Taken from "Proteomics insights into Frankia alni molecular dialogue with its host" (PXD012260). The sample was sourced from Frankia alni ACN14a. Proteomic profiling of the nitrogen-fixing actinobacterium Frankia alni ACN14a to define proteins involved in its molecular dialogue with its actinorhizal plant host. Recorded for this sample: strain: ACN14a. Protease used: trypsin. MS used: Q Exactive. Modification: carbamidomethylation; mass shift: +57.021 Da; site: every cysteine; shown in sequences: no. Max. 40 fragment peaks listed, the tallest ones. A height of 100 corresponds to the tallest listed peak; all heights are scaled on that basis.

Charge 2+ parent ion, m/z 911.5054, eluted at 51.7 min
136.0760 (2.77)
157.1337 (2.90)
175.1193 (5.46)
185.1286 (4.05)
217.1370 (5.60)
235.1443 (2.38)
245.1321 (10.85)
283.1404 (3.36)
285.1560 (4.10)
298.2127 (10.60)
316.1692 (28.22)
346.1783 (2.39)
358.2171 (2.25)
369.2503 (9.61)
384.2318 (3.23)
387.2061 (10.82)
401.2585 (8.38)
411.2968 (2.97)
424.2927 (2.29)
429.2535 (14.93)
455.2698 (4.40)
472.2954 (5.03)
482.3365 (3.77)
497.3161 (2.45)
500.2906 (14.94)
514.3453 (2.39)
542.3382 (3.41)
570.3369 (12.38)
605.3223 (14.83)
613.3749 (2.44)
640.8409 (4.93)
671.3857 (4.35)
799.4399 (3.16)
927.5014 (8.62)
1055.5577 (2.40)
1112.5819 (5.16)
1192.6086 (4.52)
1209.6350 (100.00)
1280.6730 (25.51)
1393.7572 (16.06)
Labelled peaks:
175.12  y1
570.34  y5
671.39  y6
799.44  y7
927.50  y9
1055.56  y10
1112.58  y11
1209.64  y12
605.32  y12²⁺
1280.67  y13
640.84  y13²⁺
1393.76  y14
245.13  b2
316.17  b3
429.25  b4
542.34  b5
613.37  b6
455.27  y4-H2O
1192.61  y12-NH3
217.14  a2
401.26  a4
514.35  a5
157.13  internal LA-CO
185.13  internal LA
283.14  internal PGQ
298.21  internal LAI
369.25  internal AILA
411.30  internal LAIL
What it could be:
  MLAILAPGQGAQTPGQLR [99%]
Modifications: none | Molecular formula: C79H136N24O23S | Theoretical neutral mass: 1820.9931 Da | Mass error: +1.7 ppm | Bonds covered: 12 of 17 | Protein: [acyl-carrier-protein] S-malonyltransferase (FRAAL5668, Q0RE14) | Position in protein: 1-18 | Observed mass: 1820.996 Da